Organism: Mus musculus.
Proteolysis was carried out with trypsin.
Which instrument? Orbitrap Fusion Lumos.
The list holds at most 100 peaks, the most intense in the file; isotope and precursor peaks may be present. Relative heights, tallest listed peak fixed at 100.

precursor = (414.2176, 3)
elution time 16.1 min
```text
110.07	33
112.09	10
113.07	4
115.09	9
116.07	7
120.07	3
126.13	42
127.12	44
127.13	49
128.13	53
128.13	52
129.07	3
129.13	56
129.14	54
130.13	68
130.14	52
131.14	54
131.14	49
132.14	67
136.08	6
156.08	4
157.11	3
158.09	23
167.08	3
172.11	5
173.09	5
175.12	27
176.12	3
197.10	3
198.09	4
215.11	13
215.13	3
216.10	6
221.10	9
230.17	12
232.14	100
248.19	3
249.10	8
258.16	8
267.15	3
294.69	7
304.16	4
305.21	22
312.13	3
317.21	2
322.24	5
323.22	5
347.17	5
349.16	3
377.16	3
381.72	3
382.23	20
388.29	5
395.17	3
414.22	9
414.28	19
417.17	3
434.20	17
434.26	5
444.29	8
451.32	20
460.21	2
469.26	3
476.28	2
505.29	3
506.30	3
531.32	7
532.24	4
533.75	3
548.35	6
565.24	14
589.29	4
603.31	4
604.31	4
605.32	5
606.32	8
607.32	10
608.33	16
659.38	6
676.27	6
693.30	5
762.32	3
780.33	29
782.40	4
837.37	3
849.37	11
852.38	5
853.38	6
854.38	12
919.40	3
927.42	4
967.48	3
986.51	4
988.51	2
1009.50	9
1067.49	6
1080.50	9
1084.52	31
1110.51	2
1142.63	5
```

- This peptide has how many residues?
  It contains 8 residues.

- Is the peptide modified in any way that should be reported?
  Modified: yes (a TMTpro tag on the N-terminus).

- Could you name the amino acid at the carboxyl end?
  Arginine, i.e. R.

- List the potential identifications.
  * [TMTpro]-RSQMSDGR, probability 99%

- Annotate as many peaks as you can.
  175.12  y1
232.14  y2
347.17  y3
434.20  y4
565.24  y5
693.30  y6
780.33  y7
548.35  b2
1009.50  b6
157.11  y1-H2O
158.09  y1-NH3
215.11  y2-NH3
417.17  y4-NH3
676.27  y6-NH3
762.32  y7-H2O
531.32  b2-NH3
659.38  b3-NH3
414.22  parent 3+
112.09  imm(R-NH3)
305.21  tag ion
126.13  tag reporter
127.12  tag reporter
127.13  tag reporter
128.13  tag reporter
128.13  tag reporter
129.13  tag reporter
129.14  tag reporter
130.13  tag reporter
130.14  tag reporter
131.14  tag reporter
131.14  tag reporter
132.14  tag reporter
176.12  y1 isotope